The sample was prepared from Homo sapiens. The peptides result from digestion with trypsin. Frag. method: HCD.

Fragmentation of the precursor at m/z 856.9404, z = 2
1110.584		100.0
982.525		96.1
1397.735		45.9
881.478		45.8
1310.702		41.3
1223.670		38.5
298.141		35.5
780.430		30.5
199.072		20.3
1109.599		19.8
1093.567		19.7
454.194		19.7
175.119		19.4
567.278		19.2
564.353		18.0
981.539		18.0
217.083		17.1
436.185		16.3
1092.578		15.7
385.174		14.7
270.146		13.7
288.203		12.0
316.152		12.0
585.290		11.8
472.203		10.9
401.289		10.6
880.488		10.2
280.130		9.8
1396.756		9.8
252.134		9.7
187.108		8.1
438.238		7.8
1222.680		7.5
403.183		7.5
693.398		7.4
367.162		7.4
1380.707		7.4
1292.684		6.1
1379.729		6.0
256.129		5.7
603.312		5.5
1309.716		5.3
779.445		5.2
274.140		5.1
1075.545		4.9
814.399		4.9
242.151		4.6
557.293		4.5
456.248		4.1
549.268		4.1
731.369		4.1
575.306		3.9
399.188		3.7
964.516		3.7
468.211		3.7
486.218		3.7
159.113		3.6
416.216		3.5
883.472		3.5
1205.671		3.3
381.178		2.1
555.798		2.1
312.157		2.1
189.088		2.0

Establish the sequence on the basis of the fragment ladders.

With a charge of 2+, the precursor at m/z 856.9404 amounts to 1711.866 Da as a neutral molecule.

y series (read from the C-terminus; start 19.018, water plus a proton):
y1 175.119: +156.101 = R
y2 288.203: +113.084 = L/I
y3 401.289: +113.086 = L/I
y4 564.353: +163.064 = Y
y5 693.398: +129.045 = perhaps E
y6 780.430: +87.032 = S
y7 881.478: +101.048 = T
y8 982.525: +101.047 = T
y9 1110.584: +128.059 = Q
y10 1223.670: +113.086 = L/I
y11 1310.702: +87.032 = S
y12 1397.735: +87.033 = S
Spacing between the final y ion and MH+: 315.14 = maybe E + W; order not shown

Here is the b series, read from the N-terminus and starting from a proton (1.007):
b2 217.083: +216.076 = maybe D + T, or E + S; order not shown
b3 316.152: +99.069 = V
b4 403.183: +87.031 = S

The steps fix [216.076]VSSLQTTS[129.045]YLLR, where a mass stands for residues that they leave open. L = Leu or Ile.

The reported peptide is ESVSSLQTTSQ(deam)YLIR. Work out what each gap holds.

ES weighs 216.075, for the gap of 216.076.
Q(deam) weighs 129.043, for the gap of 129.045.
Peptide mass: 1711.863 Da (calculated).

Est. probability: 99%
Peak annotations: internal SV-CO (159.11) | y(1) (175.12) | internal SV (187.11) | a(2) (189.09) | b(2)-H2O (199.07) | b(2) (217.08) | internal LQ (242.15) | internal SVS-H2O (256.13) | internal SVS (274.14) | y(2) (288.20) | b(3)-H2O (298.14) | b(3) (316.15) | b(4)-H2O (385.17) | y(3) (401.29) | b(4) (403.18) | internal SSLQ (416.22) | b(5)-H2O (472.20) | y(9)++ (555.80) | y(4) (564.35) | b(6)-H2O (585.29) | y(5) (693.40) | y(6) (780.43) | b(8)-H2O (814.40) | y(7) (881.48) | y(8)-H2O (964.52) | y(8) (982.53) | y(9)-H2O (1092.58) | y(9)-NH3 (1093.57) | y(9) (1110.58) | y(10) (1223.67) | y(11)-H2O (1292.68) | y(11) (1310.70) | y(12)-H2O (1379.73) | y(12)-NH3 (1380.71) | y(12) (1397.74)